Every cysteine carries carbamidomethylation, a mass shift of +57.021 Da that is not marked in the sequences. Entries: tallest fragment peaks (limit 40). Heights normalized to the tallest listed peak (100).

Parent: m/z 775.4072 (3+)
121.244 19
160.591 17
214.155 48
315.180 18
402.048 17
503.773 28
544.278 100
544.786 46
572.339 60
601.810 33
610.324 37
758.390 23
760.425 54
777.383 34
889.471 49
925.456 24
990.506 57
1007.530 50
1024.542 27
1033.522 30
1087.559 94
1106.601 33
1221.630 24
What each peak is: 572.339 (y5), 760.425 (y7 +ST), 889.471 (y8 +E), 990.506 (y9 +T), 1087.559 (y10 +P), 544.278 (y10^2), 1024.542 (b10), 925.456 (b18^2), 1033.522 (y20-17^2), 1007.530 (b10-17), 503.773 (b10-18^2), 1106.601 (b11-17), 610.324 (b12-18^2), 214.155 (a2)
First choice: QIVISHTSGTVNPTESTPNTIK, 90%
PTMs: none
Monoisotopic mass: 2323.2020 Da
Intensity explained: 75%
Bond coverage: 7 of 21
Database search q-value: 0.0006
Source protein: Gypsy retrotransposon integrase-like protein 1 (GIN1, Q9NXP7)
Location: 226-247
Protein's organism: Homo sapiens

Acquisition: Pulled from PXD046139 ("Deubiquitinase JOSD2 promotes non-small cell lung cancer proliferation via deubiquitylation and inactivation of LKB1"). organism=Homo sapiens. Peptides were generated by digestion with trypsin. Which instrument and fragmentation? Q Exactive Plus and HCD.